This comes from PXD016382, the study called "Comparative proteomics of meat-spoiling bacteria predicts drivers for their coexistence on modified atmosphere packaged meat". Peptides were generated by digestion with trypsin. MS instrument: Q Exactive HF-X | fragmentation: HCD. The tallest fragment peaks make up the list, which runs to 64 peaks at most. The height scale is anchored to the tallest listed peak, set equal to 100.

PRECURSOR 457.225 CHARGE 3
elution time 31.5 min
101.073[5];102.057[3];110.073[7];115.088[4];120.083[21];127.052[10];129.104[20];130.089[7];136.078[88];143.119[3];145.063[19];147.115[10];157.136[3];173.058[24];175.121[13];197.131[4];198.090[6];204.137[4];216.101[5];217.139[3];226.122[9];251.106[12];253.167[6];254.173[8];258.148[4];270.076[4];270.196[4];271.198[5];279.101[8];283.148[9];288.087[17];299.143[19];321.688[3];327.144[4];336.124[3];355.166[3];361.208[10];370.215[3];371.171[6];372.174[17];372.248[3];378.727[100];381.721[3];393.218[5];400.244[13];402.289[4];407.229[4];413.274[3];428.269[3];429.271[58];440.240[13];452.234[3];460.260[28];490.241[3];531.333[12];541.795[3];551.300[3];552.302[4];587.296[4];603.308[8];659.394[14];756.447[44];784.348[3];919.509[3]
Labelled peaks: y1 = 175.12, y3 = 402.29, y4 = 531.33, y5 = 659.39, y6 = 756.45, y6^2 = 378.73, y7 = 919.51, y7^2 = 460.26, y8^2 = 541.80, b2 = 173.06, b3 = 288.09, y5-NH3^2 = 321.69, y6-NH3^2 = 370.22, b3-H2O = 270.08, a2 = 145.06, PQ internal = 226.12, DY-CO internal = 251.11, DY internal = 279.10, GDY internal = 336.12, PQE internal = 355.17, Imm-Q = 101.07, Imm-E = 102.06, Imm-Y = 136.08
Best hit: DGDYYPQEVKR
Confidence: secure
Bond coverage: 8 of 10
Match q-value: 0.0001
Protein match: Coproporphyrin III ferrochelatase (hemH, A0A2X0R689)
Position in protein: 191-201
Taxon: Brochothrix thermosphacta
Neutral mass: 1368.653 Da
Order not shown by the fragments: D1-G2, V9-K10